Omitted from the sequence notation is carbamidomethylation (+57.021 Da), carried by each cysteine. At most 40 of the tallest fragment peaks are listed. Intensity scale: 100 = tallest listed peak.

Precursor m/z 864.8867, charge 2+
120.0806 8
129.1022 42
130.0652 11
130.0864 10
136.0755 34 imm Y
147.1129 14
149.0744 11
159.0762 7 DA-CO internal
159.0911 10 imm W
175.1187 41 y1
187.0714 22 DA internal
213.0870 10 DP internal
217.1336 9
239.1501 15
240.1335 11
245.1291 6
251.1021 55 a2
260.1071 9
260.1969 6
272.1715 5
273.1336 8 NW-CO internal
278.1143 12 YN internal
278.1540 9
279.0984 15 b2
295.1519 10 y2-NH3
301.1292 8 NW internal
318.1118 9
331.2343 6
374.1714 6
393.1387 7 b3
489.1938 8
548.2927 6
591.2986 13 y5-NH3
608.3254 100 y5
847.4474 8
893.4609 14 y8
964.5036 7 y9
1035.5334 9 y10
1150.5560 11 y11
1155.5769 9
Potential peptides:
  DYNWDAAGIDPAQHR - secure, 99%
Monoisotopic mass: 1727.7652 Da
Share of listed intensity explained: 64%
Bond coverage: 8 of 14
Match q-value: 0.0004
Source protein: EFHB C-terminal EF-hand domain-containing protein (CHLRE_18g749947v5, A0A2K3CNK8)
Position in protein: 182-196
Organism: Chlamydomonas reinhardtii

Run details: Sample organism: Chlamydomonas reinhardtii. Isolated cilia lysed in Tris/SDS buffer with sonication, 60 µg protein digested with trypsin and desalted; nano-LC on a 50 cm C18 column, Q Exactive HF, in-source collision-induced dissociation MS/MS for N-glycopeptide identification. Sample details: strain: M32; genotype: wild type; material: isolated cilia. Peptides were generated by digestion with trypsin. These are HCD spectra acquired on Q Exactive HF.